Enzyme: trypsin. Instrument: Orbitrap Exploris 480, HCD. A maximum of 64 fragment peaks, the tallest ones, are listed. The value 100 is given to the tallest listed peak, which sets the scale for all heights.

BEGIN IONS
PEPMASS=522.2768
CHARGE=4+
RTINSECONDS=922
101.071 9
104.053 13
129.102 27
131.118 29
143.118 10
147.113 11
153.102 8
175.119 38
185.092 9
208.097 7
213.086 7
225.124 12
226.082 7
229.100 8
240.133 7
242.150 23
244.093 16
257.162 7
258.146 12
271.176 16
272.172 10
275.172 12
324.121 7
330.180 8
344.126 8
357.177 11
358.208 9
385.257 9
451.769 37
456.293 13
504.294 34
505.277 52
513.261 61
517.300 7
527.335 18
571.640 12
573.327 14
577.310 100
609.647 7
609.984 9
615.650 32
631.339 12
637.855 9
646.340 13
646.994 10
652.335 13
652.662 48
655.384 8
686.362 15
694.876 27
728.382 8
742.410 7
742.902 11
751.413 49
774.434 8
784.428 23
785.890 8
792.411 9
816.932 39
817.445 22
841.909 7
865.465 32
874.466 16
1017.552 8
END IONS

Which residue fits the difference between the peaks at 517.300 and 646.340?
With a residue mass of 129.043, glutamate (E) matches the gap of 129.040.

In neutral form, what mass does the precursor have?
2085.078 Da, i.e. (m/z − 1.00728) × 4.

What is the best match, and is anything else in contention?
LQDPMLNEKDKKELEQK, confident, 99%

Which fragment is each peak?
101.071 is Q immonium, 104.053 is M immonium, 129.102 is y1-H2O, 147.113 is y1, 185.092 is internal DP-CO, 213.086 is internal DP, 225.124 is b2-NH3, 229.100 is internal PM, 242.150 is b2, 244.093 is internal QD, 257.162 is y2-H2O, 258.146 is y2-NH3, 275.172 is y2, 344.126 is internal DPM, 357.177 is b3, 451.769 is y7 2+, 517.300 is y4, 573.327 is y9 2+, 577.310 is y14 3+, 615.650 is y15 3+, 637.855 is y10 2+, 646.340 is y5, 686.362 is y11-NH3 2+, 694.876 is y11 2+, 742.410 is y12-H2O 2+, 742.902 is y12-NH3 2+, 751.413 is y12 2+, 774.434 is y6, 816.932 is y13 2+, 865.465 is y14 2+, 1017.552 is y8
Probable co-eluting peptide: QMEQAALPR (2+, m/z 522.27): 175.119 is y1, 272.172 is y2, 385.257 is y3, 456.293 is y4, 655.384 is y6, 784.428 is y7